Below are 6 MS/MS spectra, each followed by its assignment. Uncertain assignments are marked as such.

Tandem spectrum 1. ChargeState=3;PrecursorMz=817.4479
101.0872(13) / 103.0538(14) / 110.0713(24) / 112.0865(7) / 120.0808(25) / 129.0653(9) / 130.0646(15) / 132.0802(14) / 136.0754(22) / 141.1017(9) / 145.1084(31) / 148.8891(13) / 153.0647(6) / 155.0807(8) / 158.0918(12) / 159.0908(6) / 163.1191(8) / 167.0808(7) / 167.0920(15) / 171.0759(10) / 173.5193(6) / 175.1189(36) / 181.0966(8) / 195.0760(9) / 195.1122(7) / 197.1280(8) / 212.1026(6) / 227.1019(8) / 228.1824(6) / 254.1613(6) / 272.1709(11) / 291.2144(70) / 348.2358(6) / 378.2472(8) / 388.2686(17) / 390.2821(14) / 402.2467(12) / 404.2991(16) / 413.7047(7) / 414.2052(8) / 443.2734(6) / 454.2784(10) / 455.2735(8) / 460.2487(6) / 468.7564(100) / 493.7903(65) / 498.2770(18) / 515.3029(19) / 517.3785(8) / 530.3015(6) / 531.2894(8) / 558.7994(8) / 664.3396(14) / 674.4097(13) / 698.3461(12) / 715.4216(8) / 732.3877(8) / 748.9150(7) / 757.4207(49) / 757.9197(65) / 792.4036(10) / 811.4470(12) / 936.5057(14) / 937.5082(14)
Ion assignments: 112.09 immonium R-NH3 | 120.08 immonium F | 145.11 intact tag | 158.09 y1-NH3 | 175.12 y1 | 454.28 internal LPSR | 460.25 b5-NH3++ | 468.76 b5++ | 493.79 y9++ | 498.28 y4-NH3 | 515.30 y4 | 558.80 b7-H2O++ | 664.34 internal K[+144.1021]EFD | 674.41 b3 | 715.42 y6 | 732.39 b10++ | 748.92 y14-NH3++ | 757.42 y14++ | 757.92 y14++ iso1 | 811.45 precursor-NH3+++ | 936.51 b5 | 937.51 b5 iso1
Candidates:
1. [+144.1021]-QK[+144.1021]EFDPTITDASLSLPSRR with an M+1 precursor | 85%
2. another sequence or form | 15%

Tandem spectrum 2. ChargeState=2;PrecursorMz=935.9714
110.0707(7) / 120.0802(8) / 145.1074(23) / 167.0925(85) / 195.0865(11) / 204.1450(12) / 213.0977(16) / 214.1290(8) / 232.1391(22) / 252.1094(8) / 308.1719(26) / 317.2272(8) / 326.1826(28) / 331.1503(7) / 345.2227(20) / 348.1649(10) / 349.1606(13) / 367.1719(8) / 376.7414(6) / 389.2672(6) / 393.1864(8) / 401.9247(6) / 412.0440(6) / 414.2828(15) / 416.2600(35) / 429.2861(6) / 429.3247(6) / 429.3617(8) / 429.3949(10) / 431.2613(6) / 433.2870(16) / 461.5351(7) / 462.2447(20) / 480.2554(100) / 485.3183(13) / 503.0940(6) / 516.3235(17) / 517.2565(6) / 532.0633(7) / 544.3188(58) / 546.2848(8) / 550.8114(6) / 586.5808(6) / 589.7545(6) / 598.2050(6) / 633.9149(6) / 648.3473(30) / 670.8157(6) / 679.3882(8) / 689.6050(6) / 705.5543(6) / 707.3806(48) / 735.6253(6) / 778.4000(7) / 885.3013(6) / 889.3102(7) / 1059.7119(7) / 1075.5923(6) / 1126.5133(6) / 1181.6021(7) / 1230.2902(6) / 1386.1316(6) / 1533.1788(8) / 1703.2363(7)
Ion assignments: 110.07 immonium H | 145.11 intact tag | 204.15 a1 | 232.14 b1 | 252.11 internal GH[+57.0215] | 308.17 y2-H2O | 317.23 a2 | 326.18 y2 | 345.22 b2 | 349.16 internal PGH[+57.0215] | 416.26 b3 | 462.24 y4-H2O | 480.26 y4 | 516.32 a4 | 544.32 b4 | 648.35 y6 | 679.39 a5 | 707.38 b5
Candidates:
1. [+144.1021]-SIAQYWLGC[+57.0215]PAPGH[+57.0215]L | 75%
2. another sequence or form | 25%

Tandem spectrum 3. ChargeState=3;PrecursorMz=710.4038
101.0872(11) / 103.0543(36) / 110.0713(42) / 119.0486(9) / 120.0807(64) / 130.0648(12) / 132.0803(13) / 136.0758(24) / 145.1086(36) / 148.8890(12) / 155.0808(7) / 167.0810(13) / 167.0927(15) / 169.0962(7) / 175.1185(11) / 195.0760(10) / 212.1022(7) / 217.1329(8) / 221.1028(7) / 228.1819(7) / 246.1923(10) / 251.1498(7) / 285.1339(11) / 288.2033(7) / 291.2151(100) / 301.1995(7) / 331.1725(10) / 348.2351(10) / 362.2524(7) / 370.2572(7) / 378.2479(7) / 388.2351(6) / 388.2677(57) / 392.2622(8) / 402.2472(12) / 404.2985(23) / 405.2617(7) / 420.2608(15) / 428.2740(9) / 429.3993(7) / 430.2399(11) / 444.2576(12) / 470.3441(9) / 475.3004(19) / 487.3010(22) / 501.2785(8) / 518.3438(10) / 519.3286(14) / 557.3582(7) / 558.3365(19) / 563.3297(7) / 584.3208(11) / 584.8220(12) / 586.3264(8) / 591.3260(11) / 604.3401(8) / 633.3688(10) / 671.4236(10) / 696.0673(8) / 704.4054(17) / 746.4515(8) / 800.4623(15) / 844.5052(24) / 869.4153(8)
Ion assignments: 110.07 immonium H | 120.08 immonium F | 145.11 intact tag | 175.12 y1 | 487.30 b3 | 558.34 b4 | 584.32 b9-H2O++ | 584.82 b9-H2O++ iso1 | 671.42 b5 | 704.41 precursor-NH3+++ | 800.46 b6 | 844.51 y7
Candidates:
1. [+144.1021]-TLQALEFHTVPFQLLAR with an M+1 precursor | 45%
2. another sequence or form | 55%

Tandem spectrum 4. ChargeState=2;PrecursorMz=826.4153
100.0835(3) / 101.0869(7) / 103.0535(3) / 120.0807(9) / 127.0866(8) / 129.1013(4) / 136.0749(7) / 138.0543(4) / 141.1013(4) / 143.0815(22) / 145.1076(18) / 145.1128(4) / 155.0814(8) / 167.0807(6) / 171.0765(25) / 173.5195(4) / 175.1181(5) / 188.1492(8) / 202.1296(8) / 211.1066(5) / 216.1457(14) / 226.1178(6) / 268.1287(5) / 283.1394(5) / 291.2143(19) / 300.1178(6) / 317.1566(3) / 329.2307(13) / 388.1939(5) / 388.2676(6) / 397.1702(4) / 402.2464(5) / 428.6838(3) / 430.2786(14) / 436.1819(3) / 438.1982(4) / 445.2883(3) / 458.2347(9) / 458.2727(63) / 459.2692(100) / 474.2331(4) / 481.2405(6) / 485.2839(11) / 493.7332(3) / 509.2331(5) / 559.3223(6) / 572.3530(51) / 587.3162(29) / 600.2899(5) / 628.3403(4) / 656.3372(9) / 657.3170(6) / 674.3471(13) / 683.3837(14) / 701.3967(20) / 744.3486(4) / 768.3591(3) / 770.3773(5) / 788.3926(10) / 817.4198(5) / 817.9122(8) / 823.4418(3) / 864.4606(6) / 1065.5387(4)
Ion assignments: 136.07 immonium Y | 188.15 a1 | 216.15 b1 | 291.21 y1 | 329.23 b2 | 430.28 a3 | 458.27 b3 | 459.27 y3 | 481.24 y7-NH3++ | 559.32 a4 | 572.35 y4 | 587.32 b4 | 656.34 b5-H2O | 674.35 b5 | 683.38 y5-H2O | 701.40 y5 | 770.38 b6-H2O | 788.39 b6 | 817.42 precursor-H2O++ | 817.91 precursor-NH3++ | 864.46 y6 | 1065.54 y8
Candidates:
1. [+144.1021]-ALEESNYELE[-18.0106]GK[+144.1021] | 80%
2. [+144.1021]-ALEESNYELGE[-18.0106]K[+144.1021] | 5%

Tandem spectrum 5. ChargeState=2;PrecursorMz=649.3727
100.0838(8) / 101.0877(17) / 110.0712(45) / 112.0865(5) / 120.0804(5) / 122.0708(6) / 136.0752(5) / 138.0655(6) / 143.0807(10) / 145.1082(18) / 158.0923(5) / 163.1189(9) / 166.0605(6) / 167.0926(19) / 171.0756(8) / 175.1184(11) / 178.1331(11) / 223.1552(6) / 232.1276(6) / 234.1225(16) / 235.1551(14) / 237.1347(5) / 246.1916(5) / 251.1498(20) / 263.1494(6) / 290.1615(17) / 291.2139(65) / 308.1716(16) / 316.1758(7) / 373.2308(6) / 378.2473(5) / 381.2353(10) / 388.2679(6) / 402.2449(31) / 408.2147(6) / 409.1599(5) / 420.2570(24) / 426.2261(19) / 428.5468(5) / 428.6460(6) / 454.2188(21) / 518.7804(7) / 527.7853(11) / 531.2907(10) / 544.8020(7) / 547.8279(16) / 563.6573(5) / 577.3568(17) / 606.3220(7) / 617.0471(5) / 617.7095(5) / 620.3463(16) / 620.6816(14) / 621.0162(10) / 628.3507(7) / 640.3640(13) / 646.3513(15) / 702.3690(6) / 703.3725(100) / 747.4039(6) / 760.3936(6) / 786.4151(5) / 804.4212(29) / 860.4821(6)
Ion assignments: 110.07 immonium H | 145.11 intact tag | 223.16 internal HL-CO | 251.15 internal HL | 291.21 y1 | 381.24 b2 | 402.24 y2-H2O | 420.26 y2 | 518.78 y7-H2O++ | 527.79 y7++ | 577.36 b4-H2O | 606.32 y3 | 640.36 precursor-H2O++ | 703.37 y4 | 786.42 y5-H2O | 804.42 y5
Candidates:
1. [+144.1021]-VHLTPE[+57.0215]EK[+144.1021] | 75%
2. another sequence or form | 25%

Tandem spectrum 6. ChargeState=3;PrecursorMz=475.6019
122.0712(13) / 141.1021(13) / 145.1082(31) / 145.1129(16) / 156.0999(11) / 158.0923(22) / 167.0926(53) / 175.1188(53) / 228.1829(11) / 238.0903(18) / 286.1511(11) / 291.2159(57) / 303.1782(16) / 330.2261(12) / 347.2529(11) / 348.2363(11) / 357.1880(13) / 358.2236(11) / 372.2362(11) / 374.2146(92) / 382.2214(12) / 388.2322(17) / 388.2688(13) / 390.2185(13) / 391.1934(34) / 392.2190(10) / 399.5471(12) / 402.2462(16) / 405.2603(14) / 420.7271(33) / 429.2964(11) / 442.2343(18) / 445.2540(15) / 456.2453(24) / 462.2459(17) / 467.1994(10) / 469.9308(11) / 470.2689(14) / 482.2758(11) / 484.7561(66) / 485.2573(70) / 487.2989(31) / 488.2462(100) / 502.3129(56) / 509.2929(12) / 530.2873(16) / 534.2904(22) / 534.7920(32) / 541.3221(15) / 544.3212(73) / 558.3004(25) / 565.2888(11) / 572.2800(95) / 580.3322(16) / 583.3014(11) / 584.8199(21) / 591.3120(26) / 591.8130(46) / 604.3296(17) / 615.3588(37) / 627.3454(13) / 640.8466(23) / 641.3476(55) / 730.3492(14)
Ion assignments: 145.11 intact tag | 291.22 y1 | 330.23 a2 | 358.22 b2 | 388.23 y2-NH3 | 392.22 y5++ | 405.26 y2 | 420.73 y6++ | 429.30 a3 | 456.25 y7++ | 462.25 b8++ | 469.93 precursor-NH3+++ | 470.27 precursor-NH3+++ iso1 | 484.76 y8++ | 485.26 y8++ iso1 | 502.31 y3 | 534.29 y9++ | 591.31 y10++
Candidates:
1. [+144.1021]-VNVGAGSH[+57.0215]PNK[+144.1021] | 70%
2. another sequence or form | 30%

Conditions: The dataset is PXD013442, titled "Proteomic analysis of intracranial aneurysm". The sample was sourced from Homo sapiens. Recorded for this sample: material: brain vessel tissue; groups in itraq mix: control and three intracranial aneurysm subgroups (pooled). Digestion: trypsin. Fragmentation was carried out by HCD, with LTQ Orbitrap as the instrument.